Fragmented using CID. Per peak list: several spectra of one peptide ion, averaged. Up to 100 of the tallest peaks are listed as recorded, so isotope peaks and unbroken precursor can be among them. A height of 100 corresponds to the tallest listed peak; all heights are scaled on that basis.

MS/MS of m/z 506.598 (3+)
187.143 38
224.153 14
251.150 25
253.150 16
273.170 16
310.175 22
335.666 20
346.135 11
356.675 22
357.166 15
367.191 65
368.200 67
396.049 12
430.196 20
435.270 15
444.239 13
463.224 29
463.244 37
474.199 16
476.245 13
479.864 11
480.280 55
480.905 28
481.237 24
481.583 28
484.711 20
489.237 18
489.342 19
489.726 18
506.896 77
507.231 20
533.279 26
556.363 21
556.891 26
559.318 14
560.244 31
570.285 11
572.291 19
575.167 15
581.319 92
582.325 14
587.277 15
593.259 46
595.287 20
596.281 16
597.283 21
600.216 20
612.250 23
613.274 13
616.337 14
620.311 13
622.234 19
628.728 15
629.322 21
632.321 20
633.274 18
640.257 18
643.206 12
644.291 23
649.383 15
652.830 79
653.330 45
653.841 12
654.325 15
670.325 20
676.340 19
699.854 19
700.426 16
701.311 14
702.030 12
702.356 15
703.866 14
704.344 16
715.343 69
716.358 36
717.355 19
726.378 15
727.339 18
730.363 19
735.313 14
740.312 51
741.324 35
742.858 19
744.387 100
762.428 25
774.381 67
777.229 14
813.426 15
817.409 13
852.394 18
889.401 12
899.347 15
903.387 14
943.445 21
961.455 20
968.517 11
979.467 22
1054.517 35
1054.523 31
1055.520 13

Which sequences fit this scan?
1) NVLHYFYTLGYK (confidence 99%)

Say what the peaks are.
310.175: y2
367.191: y3
480.280: y4
581.319: y5
744.387: y6
1054.523: y8
596.281: y9++
652.830: y10++
774.381: b6
463.244: y4-NH3
726.378: y6-H2O
727.339: y6-NH3
587.277: y9-H2O++
474.199: YFY internal
582.325: y5 M+1
653.330: y10++ M+1
653.841: y10++ M+2
1055.520: y8 M+1

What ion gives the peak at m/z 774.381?
Peak m/z 774.381 -> b6: the first 6 residues (NVLHYF), charge 1+.

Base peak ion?
The ion observed at m/z 744.387 is y6. It represents the last 6 residues (YTLGYK), charge 1+.

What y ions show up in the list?
y2, y3, y4, y5, y6, y8, y9 and y10.